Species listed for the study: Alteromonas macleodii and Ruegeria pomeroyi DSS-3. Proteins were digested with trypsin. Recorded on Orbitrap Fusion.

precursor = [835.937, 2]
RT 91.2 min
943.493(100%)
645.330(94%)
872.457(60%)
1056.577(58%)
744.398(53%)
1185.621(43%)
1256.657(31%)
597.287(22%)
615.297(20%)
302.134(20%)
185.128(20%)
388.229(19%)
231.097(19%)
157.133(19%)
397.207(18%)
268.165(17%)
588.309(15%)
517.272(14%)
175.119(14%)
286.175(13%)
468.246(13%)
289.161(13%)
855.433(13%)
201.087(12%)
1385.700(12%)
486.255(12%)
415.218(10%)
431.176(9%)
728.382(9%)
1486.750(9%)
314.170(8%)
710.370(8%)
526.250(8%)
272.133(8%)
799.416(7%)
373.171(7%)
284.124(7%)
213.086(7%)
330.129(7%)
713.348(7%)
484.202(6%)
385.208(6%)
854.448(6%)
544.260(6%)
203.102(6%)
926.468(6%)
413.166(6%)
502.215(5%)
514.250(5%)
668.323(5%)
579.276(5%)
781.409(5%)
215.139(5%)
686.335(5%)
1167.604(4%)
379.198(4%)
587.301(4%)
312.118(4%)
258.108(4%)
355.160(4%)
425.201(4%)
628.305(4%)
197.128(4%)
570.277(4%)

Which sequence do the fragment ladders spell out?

Precursor record: m/z 835.937 | charge 2+ | neutral mass 1669.859 Da.

Series: y; read from: C-terminus; start: water plus a proton (19.018):
y1 175.119: +156.101 = R
y2 289.161: +114.042 = N
y3 388.229: +99.068 = V
y4 517.272: +129.043 = E
y5 588.309: +71.037 = A
y6 645.330: +57.021 = G
y7 744.398: +99.068 = V
y8 872.457: +128.059 = Q
y9 943.493: +71.036 = A
y10 1056.577: +113.084 = L/I
y11 1185.621: +129.044 = E
y12 1256.657: +71.036 = A
y13 1385.700: +129.043 = E
y14 1486.750: +101.050 = T
Spacing between the final y ion and MH+: 184.12 = a gap that may be A + L/I (this step gives no order)

b ions, from the N-terminus, starting at a proton (1.007):
b2 185.128: +184.121 = a gap that may be A + L/I (this step gives no order)
b3 286.175: +101.047 = T
b4 415.218: +129.043 = E
b5 486.255: +71.037 = A
b6 615.297: +129.042 = E
b7 728.382: +113.085 = L/I
b8 799.416: +71.034 = A

The steps fix (184.121 Da)TEAELAQVGAEVNR, where a mass stands for residues that they leave open. L = Leu or Ile.

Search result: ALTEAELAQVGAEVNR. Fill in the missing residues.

184.121 Da is AL, whose residues add up to 184.121.
Its calculated mass is 1669.864 Da, and the precursor gives 1669.859.

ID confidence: 99%
What each peak is: a2 (157.133), y1 (175.119), b2 (185.128), int LT-H2O (197.128), int EA (201.087), int TE-CO (203.102), int TE-H2O (213.086), int LT (215.139), int TE (231.097), int GAE (258.108), b3-H2O (268.165), y2-NH3 (272.133), int TEA-H2O (284.124), b3 (286.175), y2 (289.161), int TEA (302.134), int EAE-H2O (312.118), int AEL (314.170), int EAE (330.129), int AELA (385.208), y3 (388.229), b4-H2O (397.207), b4 (415.218), int TEAE (431.176), b5-H2O (468.246), b5 (486.255), y4 (517.272), a6 (587.301), y5 (588.309), b6-H2O (597.287), b6 (615.297), y6-NH3 (628.305), y6 (645.330), b7-H2O (710.370), b7 (728.382), y7 (744.398), b8-H2O (781.409), b8 (799.416), y8-H2O (854.448), y8-NH3 (855.433), y8 (872.457), y9-NH3 (926.468), y9 (943.493), y10 (1056.577), y11-H2O (1167.604), y11 (1185.621), y12 (1256.657), y13 (1385.700), y14 (1486.750)